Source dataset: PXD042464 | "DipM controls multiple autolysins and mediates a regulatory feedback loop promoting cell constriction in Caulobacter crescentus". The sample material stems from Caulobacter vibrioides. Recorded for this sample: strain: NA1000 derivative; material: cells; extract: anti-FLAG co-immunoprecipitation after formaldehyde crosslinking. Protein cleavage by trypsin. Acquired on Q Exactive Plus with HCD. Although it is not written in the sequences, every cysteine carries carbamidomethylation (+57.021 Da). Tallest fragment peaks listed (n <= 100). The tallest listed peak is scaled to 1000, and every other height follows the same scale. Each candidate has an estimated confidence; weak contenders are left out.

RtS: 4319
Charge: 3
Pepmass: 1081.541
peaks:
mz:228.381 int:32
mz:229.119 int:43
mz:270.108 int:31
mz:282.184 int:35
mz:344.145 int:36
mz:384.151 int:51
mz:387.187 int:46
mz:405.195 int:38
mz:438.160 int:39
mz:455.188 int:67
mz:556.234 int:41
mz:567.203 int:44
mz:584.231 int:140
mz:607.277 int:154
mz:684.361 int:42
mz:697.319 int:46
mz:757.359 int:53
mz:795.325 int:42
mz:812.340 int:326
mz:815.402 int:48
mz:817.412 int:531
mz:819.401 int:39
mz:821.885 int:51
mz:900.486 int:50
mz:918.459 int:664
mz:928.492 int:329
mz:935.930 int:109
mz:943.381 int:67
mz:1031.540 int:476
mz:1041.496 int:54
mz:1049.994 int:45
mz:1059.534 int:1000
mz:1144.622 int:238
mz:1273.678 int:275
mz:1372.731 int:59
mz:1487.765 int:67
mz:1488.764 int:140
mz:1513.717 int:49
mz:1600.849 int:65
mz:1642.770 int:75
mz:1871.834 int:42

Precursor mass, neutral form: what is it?
3241.601 Da, where the mass equals 3 times (m/z − 1.00728).

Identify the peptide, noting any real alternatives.
LREGVEMIMPGDNAELDVELITPIAMEEK
Estimated confidence: 0.99

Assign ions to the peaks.
229.12: internal VE | 270.11: internal PGD | 282.18: internal PIA | 344.15: internal DVE | 384.15: internal PGDN | 387.19: y_3-H2O | 405.20: y_3 | 455.19: internal PGDNA | 584.23: internal PGDNAE | 607.28: y_5 | 684.36: b_6 | 757.36: b_14 2+ | 815.40: b_7 | 817.41: y_7 | 821.89: b_15 2+ | 918.46: y_8 | 928.49: b_8 | 935.93: b_17 2+ | 1031.54: y_9 | 1041.50: b_19-NH3 2+ | 1049.99: b_19 2+ | 1059.53: b_9 | 1144.62: y_10 | 1273.68: y_11 | 1372.73: y_12 | 1487.77: y_13 | 1513.72: b_14 | 1600.85: y_14 | 1642.77: b_15

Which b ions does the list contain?
b6, b7, b8, b9, b14, b15, b17 and b19.

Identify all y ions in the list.
y3, y5, y7, y8, y9, y10, y11, y12, y13 and y14.